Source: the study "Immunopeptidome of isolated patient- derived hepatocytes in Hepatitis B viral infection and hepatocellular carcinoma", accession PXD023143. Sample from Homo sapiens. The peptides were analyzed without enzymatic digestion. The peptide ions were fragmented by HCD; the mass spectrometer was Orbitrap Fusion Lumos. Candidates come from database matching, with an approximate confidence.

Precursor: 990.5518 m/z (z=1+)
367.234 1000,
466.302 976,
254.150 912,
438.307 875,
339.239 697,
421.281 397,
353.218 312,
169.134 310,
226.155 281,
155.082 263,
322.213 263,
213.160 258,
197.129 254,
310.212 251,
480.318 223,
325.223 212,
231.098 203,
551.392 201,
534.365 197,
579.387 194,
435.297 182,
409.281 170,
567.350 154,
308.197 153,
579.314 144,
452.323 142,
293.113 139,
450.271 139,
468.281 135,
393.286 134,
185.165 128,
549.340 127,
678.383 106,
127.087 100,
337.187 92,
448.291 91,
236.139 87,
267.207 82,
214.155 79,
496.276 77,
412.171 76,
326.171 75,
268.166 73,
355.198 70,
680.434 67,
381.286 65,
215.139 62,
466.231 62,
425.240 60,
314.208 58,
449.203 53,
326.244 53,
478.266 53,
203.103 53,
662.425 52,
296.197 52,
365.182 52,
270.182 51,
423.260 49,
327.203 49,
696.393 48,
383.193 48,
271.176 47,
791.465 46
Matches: {"GPVLVITEY": "confident"}
Calculated monoisotopic mass: 989.5433 Da
Explained intensity: 54%
Protein match: Macrophage colony-stimulating factor 1 receptor (CSF1R, P07333)
Protein's organism: Homo sapiens
Peak labels:
367.234 1000 [b4],
466.302 976 [b5],
254.150 912 [b3],
438.307 875 [a5],
339.239 697 [a4],
421.281 397 [unknown],
353.218 312 [unknown],
169.134 310 [unknown],
226.155 281 [a3],
155.082 263 [b2],
322.213 263 [unknown],
213.160 258 [unknown],
197.129 254 [unknown],
310.212 251 [int. PVL],
480.318 223 [unknown],
325.223 212 [unknown],
231.098 203 [unknown],
551.392 201 [a6],
534.365 197 [unknown],
579.387 194 [b6],
435.297 182 [unknown],
409.281 170 [int. PVLV],
567.350 154 [unknown],
308.197 153 [unknown],
579.314 144 [unknown],
452.323 142 [unknown],
293.113 139 [y2-H2O],
450.271 139 [unknown],
468.281 135 [unknown],
393.286 134 [unknown],
185.165 128 [unknown],
549.340 127 [unknown],
678.383 106 [unknown],
127.087 100 [a2],
337.187 92 [unknown],
448.291 91 [b5-H2O],
236.139 87 [unknown],
267.207 82 [unknown],
214.155 79 [unknown],
496.276 77 [unknown],
412.171 76 [y3],
326.171 75 [unknown],
268.166 73 [unknown],
355.198 70 [unknown],
680.434 67 [b7],
381.286 65 [unknown],
215.139 62 [unknown],
466.231 62 [unknown],
425.240 60 [unknown],
314.208 58 [int. VIT],
449.203 53 [unknown],
326.244 53 [int. LVI],
478.266 53 [unknown],
203.103 53 [unknown],
662.425 52 [b7-H2O],
296.197 52 [int. VIT-H2O],
365.182 52 [unknown],
270.182 51 [unknown],
423.260 49 [unknown],
327.203 49 [unknown],
696.393 48 [unknown],
383.193 48 [unknown],
271.176 47 [unknown],
791.465 46 [b8-H2O]